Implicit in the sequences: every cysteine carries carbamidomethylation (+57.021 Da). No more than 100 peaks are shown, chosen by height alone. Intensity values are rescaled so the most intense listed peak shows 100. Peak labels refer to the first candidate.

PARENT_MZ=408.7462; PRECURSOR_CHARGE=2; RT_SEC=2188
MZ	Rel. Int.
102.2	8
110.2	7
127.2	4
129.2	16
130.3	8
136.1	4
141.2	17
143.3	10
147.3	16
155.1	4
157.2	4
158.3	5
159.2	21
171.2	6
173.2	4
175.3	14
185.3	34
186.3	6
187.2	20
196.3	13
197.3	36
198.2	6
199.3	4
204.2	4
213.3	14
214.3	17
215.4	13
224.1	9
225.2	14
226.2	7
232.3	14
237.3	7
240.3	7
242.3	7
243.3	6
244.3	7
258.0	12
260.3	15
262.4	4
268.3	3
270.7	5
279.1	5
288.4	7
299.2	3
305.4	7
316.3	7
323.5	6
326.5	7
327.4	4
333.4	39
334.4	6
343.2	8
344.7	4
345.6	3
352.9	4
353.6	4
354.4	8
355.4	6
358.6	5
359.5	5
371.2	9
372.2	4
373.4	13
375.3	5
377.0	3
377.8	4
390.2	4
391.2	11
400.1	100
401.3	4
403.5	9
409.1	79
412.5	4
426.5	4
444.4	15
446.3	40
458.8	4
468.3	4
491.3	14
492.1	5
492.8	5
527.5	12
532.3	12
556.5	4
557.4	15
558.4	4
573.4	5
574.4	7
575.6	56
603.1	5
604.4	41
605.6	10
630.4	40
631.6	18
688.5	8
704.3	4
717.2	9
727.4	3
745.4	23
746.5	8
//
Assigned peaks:
- 147.3: y1
- 260.3: y2
- 373.4: y3
- 444.4: y4
- 573.4: y5
- 688.5: y6
- 557.4: b5
- 129.2: y1-H2O
- 242.3: y2-H2O
- 556.5: y5-NH3
- 400.1: prec-H2O^2
- 558.4: b5 M+1
Top hit: KDEAILK (60%) / VSEQLLK (35%)

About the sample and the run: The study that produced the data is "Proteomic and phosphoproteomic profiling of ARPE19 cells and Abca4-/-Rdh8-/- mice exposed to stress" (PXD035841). The study covers Homo sapiens and Mus musculus. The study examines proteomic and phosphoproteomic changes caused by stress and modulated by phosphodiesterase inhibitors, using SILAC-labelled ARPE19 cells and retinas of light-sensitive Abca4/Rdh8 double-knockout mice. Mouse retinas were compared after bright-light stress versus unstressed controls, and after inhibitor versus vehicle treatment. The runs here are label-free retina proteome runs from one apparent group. Proteins were subjected to digestion with trypsin. Peptides were fragmented with HCD and the spectra were recorded on Orbitrap Fusion Lumos. Fragment m/z values are accurate only to about 0.5.